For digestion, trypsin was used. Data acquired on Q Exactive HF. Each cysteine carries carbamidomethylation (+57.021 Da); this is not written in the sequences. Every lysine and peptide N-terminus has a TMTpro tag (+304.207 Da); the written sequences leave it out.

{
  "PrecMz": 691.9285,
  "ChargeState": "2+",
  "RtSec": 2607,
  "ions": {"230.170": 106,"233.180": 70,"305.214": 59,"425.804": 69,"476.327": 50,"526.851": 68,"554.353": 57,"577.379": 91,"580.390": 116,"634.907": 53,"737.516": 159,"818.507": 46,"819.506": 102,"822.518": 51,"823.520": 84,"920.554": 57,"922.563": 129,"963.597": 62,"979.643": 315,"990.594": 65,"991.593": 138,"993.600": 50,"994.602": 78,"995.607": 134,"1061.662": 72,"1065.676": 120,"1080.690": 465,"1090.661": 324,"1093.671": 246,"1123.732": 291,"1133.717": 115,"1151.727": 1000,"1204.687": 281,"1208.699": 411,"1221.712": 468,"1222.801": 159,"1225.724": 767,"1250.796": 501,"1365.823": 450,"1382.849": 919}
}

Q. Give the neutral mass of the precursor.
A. 1381.842 Da, i.e. (m/z − 1.00728) × 2.

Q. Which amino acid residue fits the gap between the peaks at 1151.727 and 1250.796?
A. Observed 99.069, residue mass 99.068, matched to valine (V).

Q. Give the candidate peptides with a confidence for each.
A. KLETAVN [0.90]

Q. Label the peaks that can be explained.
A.
ion	m/z
b5	1151.727
precursor	1382.849
b6	1250.796
b4	1080.690
b3	979.643
a5	1123.732
a6	1222.801
b1	737.516
b5-H2O	1133.717
tag ion	305.214

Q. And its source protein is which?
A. Non-selective voltage-gated ion channel VDAC1 (Vdac1, Q9Z2L0), residues 201 to 207.